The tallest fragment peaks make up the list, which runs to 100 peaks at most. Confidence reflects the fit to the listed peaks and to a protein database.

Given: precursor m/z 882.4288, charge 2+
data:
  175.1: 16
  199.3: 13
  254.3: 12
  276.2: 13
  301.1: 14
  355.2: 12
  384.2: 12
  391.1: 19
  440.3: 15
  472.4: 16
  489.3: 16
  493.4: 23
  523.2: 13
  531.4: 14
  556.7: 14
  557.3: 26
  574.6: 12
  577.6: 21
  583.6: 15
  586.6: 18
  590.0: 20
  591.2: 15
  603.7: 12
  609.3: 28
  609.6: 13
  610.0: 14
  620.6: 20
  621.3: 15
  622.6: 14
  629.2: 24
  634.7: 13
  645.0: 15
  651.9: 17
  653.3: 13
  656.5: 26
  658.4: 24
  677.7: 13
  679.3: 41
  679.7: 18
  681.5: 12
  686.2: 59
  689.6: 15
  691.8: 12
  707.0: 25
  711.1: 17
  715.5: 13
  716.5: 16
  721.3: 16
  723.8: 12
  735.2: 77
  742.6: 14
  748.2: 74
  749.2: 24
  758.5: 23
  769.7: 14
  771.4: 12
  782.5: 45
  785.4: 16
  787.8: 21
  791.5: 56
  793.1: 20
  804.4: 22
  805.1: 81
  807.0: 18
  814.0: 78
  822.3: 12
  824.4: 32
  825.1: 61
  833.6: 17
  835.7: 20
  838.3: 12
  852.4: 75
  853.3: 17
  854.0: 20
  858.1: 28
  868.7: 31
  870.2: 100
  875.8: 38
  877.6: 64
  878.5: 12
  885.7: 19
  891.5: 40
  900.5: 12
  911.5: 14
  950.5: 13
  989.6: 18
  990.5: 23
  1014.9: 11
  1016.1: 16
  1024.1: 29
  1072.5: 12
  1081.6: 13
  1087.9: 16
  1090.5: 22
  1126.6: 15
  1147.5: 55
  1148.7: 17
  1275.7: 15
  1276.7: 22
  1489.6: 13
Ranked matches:
- ILDM(ox)GAGTGEQGEQLTK - highly likely
Elemental formula: C72H122N20O29S; Calculated mass: 1762.8407 Da; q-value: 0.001; Protein: Methyltransferase type 11 (Tery_2277, Q112S0); Location: 65-81; Species: Trichodesmium erythraeum; Order taken from the database: I1-G5, G9-K17
Annotated peaks: y9 = 989.6, y10 +T = 1090.5, y11 +G = 1147.5, y12^2 +A = 610.0, y6-NH3 = 658.4, y7-H2O = 785.4, a2 = 199.3, y4 or b4 = 489.3, b11-NH3 or y10-H2O = 1072.5, y13 or b13 = 1275.7, y11 M+1 = 1148.7

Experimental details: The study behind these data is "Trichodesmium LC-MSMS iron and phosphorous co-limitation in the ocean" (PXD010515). The analysed material came from Trichodesmium erythraeum IMS101. Experimental condition: strain: IMS101. Proteolysis was carried out with trypsin. Mass spectrometer: Orbitrap Fusion. Fragment masses are of low resolution, good to about 0.5 m/z.